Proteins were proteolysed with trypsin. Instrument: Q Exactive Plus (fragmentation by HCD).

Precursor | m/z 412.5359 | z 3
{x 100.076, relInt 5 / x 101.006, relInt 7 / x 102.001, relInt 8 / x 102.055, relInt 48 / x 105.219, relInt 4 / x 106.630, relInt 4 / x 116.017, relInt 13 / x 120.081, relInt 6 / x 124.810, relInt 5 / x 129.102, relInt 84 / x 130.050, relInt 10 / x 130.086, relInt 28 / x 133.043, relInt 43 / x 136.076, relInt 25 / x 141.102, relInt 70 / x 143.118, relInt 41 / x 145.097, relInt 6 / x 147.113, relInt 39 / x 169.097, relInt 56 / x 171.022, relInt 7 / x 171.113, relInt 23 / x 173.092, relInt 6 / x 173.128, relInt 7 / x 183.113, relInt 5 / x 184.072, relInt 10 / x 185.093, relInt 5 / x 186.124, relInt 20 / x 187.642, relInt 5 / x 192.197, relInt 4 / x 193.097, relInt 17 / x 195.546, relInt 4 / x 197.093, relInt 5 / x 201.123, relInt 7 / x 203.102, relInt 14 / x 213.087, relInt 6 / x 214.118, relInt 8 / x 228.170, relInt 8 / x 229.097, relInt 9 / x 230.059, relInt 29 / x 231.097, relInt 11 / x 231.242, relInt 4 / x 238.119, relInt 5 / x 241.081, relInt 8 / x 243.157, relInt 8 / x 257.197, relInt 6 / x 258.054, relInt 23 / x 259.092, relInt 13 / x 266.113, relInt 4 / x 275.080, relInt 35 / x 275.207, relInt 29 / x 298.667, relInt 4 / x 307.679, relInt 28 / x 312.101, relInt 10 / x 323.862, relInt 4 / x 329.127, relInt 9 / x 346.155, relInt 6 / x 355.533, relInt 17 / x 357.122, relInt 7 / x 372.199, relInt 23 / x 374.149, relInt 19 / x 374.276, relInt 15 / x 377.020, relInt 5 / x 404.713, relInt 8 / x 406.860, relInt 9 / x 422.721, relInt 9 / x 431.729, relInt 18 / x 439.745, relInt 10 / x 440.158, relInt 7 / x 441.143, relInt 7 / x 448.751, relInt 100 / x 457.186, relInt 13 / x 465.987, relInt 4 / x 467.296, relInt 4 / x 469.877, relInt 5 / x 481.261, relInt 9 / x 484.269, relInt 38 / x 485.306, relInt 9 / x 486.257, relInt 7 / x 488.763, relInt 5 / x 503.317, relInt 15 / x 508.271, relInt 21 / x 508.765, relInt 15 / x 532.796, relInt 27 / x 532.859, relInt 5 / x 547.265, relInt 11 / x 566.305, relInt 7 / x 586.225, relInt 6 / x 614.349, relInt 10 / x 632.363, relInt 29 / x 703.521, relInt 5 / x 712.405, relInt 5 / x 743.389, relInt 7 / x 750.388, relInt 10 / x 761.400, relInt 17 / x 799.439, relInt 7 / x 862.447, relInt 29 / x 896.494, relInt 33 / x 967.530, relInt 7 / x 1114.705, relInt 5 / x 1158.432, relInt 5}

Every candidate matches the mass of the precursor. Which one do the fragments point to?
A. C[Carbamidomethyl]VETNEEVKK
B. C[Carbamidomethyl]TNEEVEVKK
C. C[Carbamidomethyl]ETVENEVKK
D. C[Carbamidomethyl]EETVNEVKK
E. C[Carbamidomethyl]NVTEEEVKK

E
Match counts for b and y ions: 6 for A, 5 for B, 5 for C, 5 for D and 12 for E.

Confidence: 99%
Explained peaks: [(102.055, "imm E"), (129.102, "y1-H2O"), (130.086, "y1-NH3"), (133.043, "a1"), (147.113, "y1"), (187.642, "y3²⁺"), (243.157, "y4-H2O²⁺"), (257.197, "y2-H2O"), (258.054, "b2-NH3"), (275.080, "b2"), (275.207, "y2"), (307.679, "y5-H2O²⁺"), (346.155, "a3"), (357.122, "b3-NH3"), (372.199, "y6-H2O²⁺"), (374.149, "b3"), (374.276, "y3"), (406.860, "parent-NH3³⁺"), (422.721, "y7-H2O²⁺"), (431.729, "y7²⁺"), (457.186, "b4-H2O"), (481.261, "y8²⁺"), (485.306, "y4-H2O"), (486.257, "EEVK internal"), (503.317, "y4"), (586.225, "b5-H2O"), (614.349, "y5-H2O"), (632.363, "y5"), (743.389, "y6-H2O"), (761.400, "y6"), (862.447, "y7")]